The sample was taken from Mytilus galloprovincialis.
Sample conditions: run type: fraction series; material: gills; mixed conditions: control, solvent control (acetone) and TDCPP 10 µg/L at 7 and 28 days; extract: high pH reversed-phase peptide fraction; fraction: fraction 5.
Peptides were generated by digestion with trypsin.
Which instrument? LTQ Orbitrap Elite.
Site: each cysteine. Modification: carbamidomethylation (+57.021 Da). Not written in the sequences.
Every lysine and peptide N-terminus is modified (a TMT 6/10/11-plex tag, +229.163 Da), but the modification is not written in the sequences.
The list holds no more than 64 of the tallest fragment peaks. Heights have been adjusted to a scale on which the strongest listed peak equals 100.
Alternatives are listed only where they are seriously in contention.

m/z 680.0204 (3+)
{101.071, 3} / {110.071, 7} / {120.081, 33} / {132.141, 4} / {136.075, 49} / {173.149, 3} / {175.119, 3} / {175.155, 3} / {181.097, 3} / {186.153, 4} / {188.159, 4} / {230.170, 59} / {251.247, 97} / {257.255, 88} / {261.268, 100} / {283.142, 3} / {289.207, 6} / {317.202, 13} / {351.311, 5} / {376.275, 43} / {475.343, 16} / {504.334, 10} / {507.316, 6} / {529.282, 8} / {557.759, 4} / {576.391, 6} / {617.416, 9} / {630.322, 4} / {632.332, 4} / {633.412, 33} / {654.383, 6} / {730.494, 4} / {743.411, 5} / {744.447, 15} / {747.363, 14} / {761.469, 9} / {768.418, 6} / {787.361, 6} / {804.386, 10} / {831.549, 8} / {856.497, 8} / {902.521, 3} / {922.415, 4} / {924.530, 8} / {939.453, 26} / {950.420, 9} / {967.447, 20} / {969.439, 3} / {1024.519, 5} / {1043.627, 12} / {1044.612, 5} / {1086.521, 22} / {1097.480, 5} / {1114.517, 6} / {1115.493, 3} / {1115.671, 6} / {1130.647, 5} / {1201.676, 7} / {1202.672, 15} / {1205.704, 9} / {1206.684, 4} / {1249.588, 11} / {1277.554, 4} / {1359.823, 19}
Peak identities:
ion	m/z
y1	376.275
y2	475.343
y3	576.391
y4	633.412
y5	761.469
y6	924.530
b3	632.332
b4	747.363
b5	804.386
b6	967.447
b7	1114.517
b7^2	557.759
y5-NH3	744.447
b5-NH3	787.361
b6-NH3	950.420
b7-NH3	1097.480
a6	939.453
a7	1086.521
immonium Q	101.071
immonium F	120.081
immonium Y	136.075
whole tag	230.170
Top hit: RMDDGYFYQGTVK, almost certain
Modifications: only the fixed ones
Molecular formula: C86[13C]8H142N20[15N]2O26S
Calculated mass: 2037.0395 Da
Precursor error: -0.1 ppm
Matched intensity: 43%
Bond coverage: 10 of 12
Source protein: VWFA domain-containing protein (MGAL_10B079265, A0A8B6FVB6)
Protein positions: 319-331
Neutral mass: 2037.039 Da
Order taken from the database: R1-D3